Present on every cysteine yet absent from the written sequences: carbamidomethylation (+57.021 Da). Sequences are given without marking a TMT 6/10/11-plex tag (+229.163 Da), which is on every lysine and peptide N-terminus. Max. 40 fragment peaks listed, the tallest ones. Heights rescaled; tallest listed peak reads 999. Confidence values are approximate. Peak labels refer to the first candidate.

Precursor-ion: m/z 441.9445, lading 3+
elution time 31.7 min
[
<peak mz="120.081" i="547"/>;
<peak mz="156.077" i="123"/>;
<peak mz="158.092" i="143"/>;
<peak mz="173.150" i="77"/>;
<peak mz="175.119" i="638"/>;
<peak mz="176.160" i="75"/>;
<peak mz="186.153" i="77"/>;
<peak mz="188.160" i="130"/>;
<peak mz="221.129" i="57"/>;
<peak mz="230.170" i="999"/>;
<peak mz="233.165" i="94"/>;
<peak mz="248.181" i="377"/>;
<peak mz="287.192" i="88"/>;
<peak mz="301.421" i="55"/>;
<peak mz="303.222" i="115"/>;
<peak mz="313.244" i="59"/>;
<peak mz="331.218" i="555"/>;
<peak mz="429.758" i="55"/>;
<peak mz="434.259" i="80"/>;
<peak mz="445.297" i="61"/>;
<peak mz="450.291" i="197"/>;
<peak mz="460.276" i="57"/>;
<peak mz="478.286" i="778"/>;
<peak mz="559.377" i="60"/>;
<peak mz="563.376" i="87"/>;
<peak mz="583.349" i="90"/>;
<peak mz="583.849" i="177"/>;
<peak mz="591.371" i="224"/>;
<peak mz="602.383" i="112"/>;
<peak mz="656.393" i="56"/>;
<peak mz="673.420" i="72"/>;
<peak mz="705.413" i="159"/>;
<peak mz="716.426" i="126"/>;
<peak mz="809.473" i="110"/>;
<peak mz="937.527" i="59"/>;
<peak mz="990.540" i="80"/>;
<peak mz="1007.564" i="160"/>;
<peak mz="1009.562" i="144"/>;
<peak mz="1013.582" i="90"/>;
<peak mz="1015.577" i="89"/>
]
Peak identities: 230.170 tag ion; 478.286 b2; 175.119 y1; 331.218 b1; 120.081 F immonium; 591.371 b3; 450.291 a2; 705.413 b4; 158.092 y1-17; 716.426 y4-17; 303.222 a1; 602.383 y3-17; 563.376 a3; 445.297 SK internal; 460.276 b2-18
Top candidate: TFLNSKR, very strong
Matched intensity: 65%; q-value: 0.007; Neutral mass: 1322.812 Da; Cleavage: one end was not made by the enzyme; Stretches of unproven order: S5-K6

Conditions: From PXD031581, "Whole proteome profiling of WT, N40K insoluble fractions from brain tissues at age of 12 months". This sample is of Mus musculus origin. Recorded for this sample: run type: fraction series; material: hippocampus; time: 12 months of age; extract: RIPA-insoluble fraction (8 M urea, 2% SDS); tmt mix: wild type and N40K transgenic; fraction: 36. Digestion was done with trypsin. Instrument used: Q Exactive HF. Fragmentation used: HCD.